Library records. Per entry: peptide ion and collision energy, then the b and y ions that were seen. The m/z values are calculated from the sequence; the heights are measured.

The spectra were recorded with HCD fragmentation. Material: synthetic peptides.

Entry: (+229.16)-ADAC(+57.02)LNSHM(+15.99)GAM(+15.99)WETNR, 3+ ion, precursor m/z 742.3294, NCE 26
390.210	14	y(3)
416.234	14	b(2)
549.764	86	b(8) 2+
623.281	100	b(9) 2+
632.763	29	y(10) 2+
647.302	29	b(4)
651.792	14	b(10) 2+
676.280	29	y(11) 2+
687.311	29	b(11) 2+
705.331	29	y(5)
760.386	14	b(5)
760.828	14	b(12) 2+
874.429	29	b(6)
918.389	14	b(14) 2+
961.461	29	b(7)
980.425	43	y(8)
1127.461	29	y(9)

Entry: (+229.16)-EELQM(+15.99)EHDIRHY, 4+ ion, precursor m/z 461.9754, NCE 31
182.081	5	y(1)
294.666	22	y(4) 2+
319.140	5	y(2)
359.213	29	b(1)
420.709	13	y(6) 2+
475.241	9	y(3)
485.230	4	y(7) 2+
488.255	100	b(2)
558.748	16	y(8) 2+
571.771	1	b(7) 2+
588.325	18	y(4)
601.339	23	b(3)
622.777	4	y(9) 2+
629.285	5	b(8) 2+
703.352	15	y(5)
729.398	5	b(4)
840.411	7	y(6)
969.454	4	y(7)
1005.476	1	b(6)

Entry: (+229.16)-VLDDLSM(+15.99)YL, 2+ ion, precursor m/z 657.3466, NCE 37
132.102	3	y(1)
295.165	23	y(2)
329.239	12	b(1)
442.201	3	y(3)
442.323	10	b(2)
557.350	20	b(3)
672.377	100	b(4)
785.461	36	b(5)
872.493	38	b(6)
1019.528	9	b(7)